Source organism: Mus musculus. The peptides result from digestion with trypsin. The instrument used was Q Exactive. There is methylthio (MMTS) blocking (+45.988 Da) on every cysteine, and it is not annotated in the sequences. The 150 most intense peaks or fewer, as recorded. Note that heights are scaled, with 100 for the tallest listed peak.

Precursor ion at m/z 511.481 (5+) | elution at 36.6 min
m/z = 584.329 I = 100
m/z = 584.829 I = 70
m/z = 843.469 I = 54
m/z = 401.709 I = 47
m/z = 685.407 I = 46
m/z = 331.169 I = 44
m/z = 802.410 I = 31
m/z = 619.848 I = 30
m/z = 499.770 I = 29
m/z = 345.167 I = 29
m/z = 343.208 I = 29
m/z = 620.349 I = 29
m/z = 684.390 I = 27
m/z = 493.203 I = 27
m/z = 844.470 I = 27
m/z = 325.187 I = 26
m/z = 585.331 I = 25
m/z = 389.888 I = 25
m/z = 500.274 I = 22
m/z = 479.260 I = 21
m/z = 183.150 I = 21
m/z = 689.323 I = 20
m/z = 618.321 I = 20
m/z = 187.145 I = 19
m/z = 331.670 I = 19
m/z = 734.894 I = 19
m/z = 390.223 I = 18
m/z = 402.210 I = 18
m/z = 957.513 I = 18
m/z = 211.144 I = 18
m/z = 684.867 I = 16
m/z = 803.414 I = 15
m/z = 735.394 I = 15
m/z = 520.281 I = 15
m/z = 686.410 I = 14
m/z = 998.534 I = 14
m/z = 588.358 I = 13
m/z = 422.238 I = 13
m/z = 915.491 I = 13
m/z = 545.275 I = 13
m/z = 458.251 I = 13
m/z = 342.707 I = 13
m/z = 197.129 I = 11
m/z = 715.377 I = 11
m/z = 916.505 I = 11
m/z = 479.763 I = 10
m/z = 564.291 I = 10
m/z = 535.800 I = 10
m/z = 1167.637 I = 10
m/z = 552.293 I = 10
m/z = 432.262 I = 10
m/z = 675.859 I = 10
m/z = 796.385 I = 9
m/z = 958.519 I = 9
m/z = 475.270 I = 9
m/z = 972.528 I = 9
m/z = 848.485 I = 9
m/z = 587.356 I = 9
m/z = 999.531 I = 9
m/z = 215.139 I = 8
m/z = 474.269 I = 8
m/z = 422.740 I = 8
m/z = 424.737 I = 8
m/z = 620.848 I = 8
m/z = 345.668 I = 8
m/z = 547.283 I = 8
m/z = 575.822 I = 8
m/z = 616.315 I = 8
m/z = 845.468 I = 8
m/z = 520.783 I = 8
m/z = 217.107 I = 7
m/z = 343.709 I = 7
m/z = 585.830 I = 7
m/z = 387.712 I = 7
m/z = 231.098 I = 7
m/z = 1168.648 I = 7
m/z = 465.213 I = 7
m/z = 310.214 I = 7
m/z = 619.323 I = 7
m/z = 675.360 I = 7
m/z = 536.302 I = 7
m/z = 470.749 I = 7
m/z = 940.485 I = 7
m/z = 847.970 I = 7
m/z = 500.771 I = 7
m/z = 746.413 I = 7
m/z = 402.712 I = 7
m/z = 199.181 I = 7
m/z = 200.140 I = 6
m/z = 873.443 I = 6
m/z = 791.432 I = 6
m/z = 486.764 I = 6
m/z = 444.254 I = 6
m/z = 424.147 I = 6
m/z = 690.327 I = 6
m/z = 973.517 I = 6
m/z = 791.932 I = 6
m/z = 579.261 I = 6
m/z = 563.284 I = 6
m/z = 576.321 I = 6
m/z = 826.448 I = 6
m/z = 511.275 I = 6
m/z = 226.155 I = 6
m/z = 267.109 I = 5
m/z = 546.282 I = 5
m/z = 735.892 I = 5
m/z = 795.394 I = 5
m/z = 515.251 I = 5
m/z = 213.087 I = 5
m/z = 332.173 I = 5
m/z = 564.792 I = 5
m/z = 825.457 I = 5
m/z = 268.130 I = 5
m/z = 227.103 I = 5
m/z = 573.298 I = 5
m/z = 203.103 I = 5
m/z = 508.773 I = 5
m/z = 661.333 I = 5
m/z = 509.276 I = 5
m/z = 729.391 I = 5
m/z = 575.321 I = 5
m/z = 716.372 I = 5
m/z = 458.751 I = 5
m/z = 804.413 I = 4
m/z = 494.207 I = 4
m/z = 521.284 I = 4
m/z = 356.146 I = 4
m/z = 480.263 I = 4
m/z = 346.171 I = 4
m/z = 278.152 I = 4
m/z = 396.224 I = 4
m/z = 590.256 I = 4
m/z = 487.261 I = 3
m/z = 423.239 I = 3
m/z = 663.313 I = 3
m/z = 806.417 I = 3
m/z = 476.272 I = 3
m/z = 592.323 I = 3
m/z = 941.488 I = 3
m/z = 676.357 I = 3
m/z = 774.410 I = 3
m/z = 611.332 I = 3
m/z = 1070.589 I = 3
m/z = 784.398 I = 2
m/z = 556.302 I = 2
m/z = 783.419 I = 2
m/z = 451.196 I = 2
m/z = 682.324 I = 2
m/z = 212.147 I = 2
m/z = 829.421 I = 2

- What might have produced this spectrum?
  1) VAPEEHPVLLTEAPLNPKAN(+0.98)REK (98%)

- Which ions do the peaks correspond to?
  310.21 is internal PVL, 325.19 is internal PLN, 356.15 is internal PEE, 389.89 is y10^3, 390.22 is y10^3+i, 396.22 is internal APLN, 422.24 is y7^2, 422.74 is y7^2+i, 423.24 is y7^2+2i, 432.26 is y3, 470.75 is y8-NH3^2, 479.26 is y8^2, 479.76 is y8^2+i, 480.26 is y8^2+2i, 486.76 is b9^2, 487.26 is b9^2+i, 493.20 is internal PEEH, 494.21 is internal PEEH+i, 535.80 is y9^2, 536.30 is y9^2+i, 547.28 is y4, 575.32 is y10-H2O^2, 575.82 is y10-NH3^2, 576.32 is y10-NH3^2+i, 584.33 is y10^2, 584.83 is y10^2+i, 585.33 is y10^2+2i, 585.83 is y10^2+3i, 590.26 is internal PEEHP, 611.33 is y11-NH3^2, 618.32 is y5, 619.32 is y5+i, 619.85 is y11^2, 620.35 is y11^2+i, 620.85 is y11^2+2i, 663.31 is b6, 675.36 is y12-H2O^2, 675.86 is y12-NH3^2, 676.36 is y12-NH3^2+i, 684.87 is b13-H2O^2, 689.32 is internal PEEHPV, 690.33 is internal PEEHPV+i, 729.39 is y6-NH3, 734.89 is y13^2, 735.39 is y13^2+i, 735.89 is y13^2+2i, 746.41 is y6, 791.43 is y14^2, 791.93 is y14^2+i, 825.46 is y7-H2O, 826.45 is y7-NH3, 843.47 is y7, 844.47 is y7+i, 845.47 is y7+2i, 847.97 is y15^2, 940.49 is y8-NH3, 941.49 is y8-NH3+i, 957.51 is y8, 958.52 is y8+i, 972.53 is b9, 1070.59 is y9, 1167.64 is y10, 1168.65 is y10+i

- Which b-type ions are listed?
  b6 and b9.